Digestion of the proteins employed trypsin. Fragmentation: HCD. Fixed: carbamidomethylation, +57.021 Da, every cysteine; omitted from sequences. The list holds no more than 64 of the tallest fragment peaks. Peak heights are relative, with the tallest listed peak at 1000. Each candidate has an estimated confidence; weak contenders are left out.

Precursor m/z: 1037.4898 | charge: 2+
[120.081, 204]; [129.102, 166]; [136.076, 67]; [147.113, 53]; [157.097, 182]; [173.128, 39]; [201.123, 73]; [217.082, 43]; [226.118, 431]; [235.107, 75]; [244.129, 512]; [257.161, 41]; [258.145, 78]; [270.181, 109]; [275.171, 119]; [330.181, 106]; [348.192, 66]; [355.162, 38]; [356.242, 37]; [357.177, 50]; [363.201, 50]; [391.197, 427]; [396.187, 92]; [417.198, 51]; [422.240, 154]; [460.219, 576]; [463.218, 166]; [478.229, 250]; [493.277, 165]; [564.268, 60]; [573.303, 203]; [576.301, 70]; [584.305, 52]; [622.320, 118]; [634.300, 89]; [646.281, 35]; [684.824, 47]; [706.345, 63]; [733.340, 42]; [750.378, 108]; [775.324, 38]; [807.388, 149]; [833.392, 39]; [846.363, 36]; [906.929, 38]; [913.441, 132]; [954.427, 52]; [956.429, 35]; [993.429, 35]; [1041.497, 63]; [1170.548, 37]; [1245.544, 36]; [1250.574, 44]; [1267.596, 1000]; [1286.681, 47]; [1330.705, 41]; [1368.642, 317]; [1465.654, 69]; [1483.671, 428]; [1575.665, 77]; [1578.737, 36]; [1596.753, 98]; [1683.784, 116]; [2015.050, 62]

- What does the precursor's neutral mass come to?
  M = (m/z − 1.00728) × 2 = 2072.965 Da.

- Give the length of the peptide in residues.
  Length: 17 residues.

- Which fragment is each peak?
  [(1267.596, "y10"), (460.219, "b4-H2O"), (244.129, "b2"), (226.118, "b2-H2O"), (1483.671, "y12"), (391.197, "b3"), (1368.642, "y11"), (478.229, "b4"), (120.081, "F immonium"), (573.303, "b5-H2O"), (463.218, "int(FSLD)"), (129.102, "y1-H2O"), (493.277, "y4"), (422.240, "y3"), (807.388, "b7"), (913.441, "y7"), (275.171, "y2"), (622.320, "y5"), (1683.784, "y14"), (750.378, "y6"), (330.181, "int(IFS-H2O)"), (1596.753, "y13"), (634.300, "y10^2"), (258.145, "y2-NH3"), (235.107, "int(FS)"), (201.123, "int(SL)"), (1465.654, "y12-H2O"), (136.076, "Y immonium"), (348.192, "int(IFS)"), (1041.497, "y8"), (706.345, "b6"), (147.113, "y1"), (417.198, "int(SLDT)"), (363.201, "a3"), (684.824, "y11^2"), (1250.574, "y10-NH3"), (217.082, "int(DT)"), (257.161, "y2-H2O"), (833.392, "y14-H2O^2"), (173.128, "int(SL-CO)"), (355.162, "int(PEQ)"), (775.324, "int(PEQYQE)"), (906.929, "y15-H2O^2"), (1170.548, "y9"), (1578.737, "y13-H2O"), (646.281, "int(PEQYQ)")]

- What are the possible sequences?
  (carb)-SIFSLDTPEQYQEAFQK 0.99